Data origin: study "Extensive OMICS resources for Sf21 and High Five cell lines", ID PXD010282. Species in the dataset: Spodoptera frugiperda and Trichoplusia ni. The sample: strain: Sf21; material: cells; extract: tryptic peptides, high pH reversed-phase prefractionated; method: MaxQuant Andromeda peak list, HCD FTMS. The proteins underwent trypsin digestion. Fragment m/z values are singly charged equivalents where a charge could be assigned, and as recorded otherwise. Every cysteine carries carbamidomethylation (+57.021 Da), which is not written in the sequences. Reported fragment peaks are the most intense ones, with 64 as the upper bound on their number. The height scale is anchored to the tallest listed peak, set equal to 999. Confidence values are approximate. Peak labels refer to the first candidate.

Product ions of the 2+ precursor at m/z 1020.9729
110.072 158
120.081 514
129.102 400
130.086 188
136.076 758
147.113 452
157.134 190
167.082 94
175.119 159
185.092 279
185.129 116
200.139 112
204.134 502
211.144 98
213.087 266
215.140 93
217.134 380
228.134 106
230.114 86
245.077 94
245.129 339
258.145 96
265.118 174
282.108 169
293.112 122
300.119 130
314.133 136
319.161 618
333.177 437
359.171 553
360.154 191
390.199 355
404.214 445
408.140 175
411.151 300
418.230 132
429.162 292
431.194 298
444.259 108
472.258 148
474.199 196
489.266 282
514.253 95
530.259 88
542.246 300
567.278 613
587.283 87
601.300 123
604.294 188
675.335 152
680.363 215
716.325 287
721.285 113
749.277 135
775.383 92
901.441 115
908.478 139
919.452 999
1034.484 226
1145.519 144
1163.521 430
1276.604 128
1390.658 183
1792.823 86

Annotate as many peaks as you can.
147.113	y1 +K
204.134	y2 +G
319.161	y3 +N[Deamidated]
418.230	y4 +V
775.383	y7 +DEI
213.087	b2 +DP
300.119	b3 +S
429.162	b4 +E
542.246	b5 +L
129.102	y1-H2O
130.086	y1-NH3
282.108	b3-H2O
411.151	b4-H2O
185.092	a2
514.253	a5
314.133	PSE internal
136.076	Imm-Y

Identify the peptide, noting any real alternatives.
- DPSELYAEM[Oxidation]TIDEIVN[Deamidated]GK [0.99]